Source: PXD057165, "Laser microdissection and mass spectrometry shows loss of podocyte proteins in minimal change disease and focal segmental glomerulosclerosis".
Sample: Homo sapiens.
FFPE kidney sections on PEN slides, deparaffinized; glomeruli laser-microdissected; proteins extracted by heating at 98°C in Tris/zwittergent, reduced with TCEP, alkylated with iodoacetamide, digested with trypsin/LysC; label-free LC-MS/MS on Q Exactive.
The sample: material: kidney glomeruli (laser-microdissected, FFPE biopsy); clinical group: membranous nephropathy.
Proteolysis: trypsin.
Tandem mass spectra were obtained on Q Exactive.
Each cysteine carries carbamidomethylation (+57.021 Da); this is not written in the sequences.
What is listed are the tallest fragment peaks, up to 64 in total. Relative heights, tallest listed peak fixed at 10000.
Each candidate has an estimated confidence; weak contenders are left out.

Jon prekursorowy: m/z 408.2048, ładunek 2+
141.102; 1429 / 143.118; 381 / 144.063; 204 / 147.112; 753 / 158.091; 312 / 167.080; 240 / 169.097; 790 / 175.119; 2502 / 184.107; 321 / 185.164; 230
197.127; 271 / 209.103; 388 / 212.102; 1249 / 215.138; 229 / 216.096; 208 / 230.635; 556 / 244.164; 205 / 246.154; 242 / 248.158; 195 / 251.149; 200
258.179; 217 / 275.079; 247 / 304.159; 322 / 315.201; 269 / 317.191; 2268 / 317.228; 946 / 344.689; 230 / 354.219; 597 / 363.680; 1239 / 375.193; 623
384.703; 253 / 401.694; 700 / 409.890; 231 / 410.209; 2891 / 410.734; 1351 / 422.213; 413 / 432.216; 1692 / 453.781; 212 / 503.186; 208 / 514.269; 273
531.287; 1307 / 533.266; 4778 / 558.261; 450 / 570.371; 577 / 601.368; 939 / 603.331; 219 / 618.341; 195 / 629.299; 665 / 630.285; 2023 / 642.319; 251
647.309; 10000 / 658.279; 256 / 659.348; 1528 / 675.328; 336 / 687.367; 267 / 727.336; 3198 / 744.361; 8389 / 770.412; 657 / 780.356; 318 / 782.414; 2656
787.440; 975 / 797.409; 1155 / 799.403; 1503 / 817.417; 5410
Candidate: APNTDAAR, 99%
PTMs: none
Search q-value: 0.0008
Residues the ladder does not order: none
What each peak is:
141.102,a2
158.091,y1-NH3
169.097,b2
175.119,y1
184.107,internal-PN-CO
212.102,internal-PN
216.096,internal-NT
246.154,y2
317.191,y3
363.680,y7-H2O++
432.216,y4
533.266,y5
629.299,y6-H2O
630.285,y6-NH3
647.309,y6
727.336,y7-NH3
744.361,y7